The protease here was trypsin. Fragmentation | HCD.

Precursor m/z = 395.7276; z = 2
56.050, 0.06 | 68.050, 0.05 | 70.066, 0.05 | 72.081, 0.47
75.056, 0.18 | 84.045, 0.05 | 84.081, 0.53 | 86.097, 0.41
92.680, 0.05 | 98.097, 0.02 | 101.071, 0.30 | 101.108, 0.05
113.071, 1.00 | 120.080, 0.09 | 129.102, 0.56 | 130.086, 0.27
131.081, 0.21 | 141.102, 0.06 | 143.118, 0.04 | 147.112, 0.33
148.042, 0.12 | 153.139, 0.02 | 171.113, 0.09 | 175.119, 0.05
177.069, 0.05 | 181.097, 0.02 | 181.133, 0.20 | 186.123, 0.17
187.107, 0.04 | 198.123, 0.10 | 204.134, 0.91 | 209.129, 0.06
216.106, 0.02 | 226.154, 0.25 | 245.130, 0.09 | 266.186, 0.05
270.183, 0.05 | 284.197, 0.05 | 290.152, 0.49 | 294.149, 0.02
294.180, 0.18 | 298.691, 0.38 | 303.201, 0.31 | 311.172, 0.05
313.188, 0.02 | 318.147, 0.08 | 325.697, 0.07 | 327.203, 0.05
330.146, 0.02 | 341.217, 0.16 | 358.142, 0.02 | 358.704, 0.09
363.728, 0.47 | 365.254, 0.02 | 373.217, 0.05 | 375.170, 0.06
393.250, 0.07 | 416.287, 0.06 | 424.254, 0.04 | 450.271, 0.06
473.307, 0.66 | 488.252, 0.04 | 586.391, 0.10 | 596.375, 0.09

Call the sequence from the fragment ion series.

The precursor m/z of 395.7276 at charge 2+ translates to a neutral mass of 789.441 Da.

y ions: C-terminus first, starting mass water plus a proton (19.018):
y1 147.112: +128.094 = K
y2 204.134: +57.022 = G
y3 303.201: +99.067 = V
y4 416.287: +113.086 = L/I
y5 473.307: +57.020 = G
y6 586.391: +113.084 = L/I
Final y -> MH+: 204.06 = a gap consistent with G + M(+15.99)

b ions in order from the N-terminus, measured from a proton (1.007):
b2 318.147: +317.140 = a gap consistent with M + W
b3 375.170: +57.023 = G
b4 488.252: +113.082 = L/I
MH+ minus water minus the last b ion: 284.19 = a gap consistent with K + R

Partial sequence: <gap 204.06>LGLVGK. L stands for leucine or isoleucine, which have the same mass.

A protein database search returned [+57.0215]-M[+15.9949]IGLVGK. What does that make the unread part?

204.06 Da is [+57.0215]-M[+15.9949], whose residues add up to 204.057.
Whole peptide: calculated 789.442 Da, measured 789.441.

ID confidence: 90%
What each peak is: 72.081 = imm V, 84.081 = imm K-NH3, 86.097 = imm L/I, 101.108 = imm K, 129.102 = y1-H2O, 130.086 = y1-NH3, 147.112 = y1, 177.069 = a1, 186.123 = y2-H2O, 187.107 = y2-NH3, 204.134 = y2, 270.183 = internal-GLV, 284.197 = internal-IGL, 290.152 = a2, 303.201 = y3, 311.172 = b3-CH4SO, 318.147 = b2, 327.203 = internal-GLVG, 363.728 = precursor-CH4SO^2+, 375.170 = b3, 416.287 = y4, 424.254 = b4-CH4SO, 473.307 = y5, 488.252 = b4, 586.391 = y6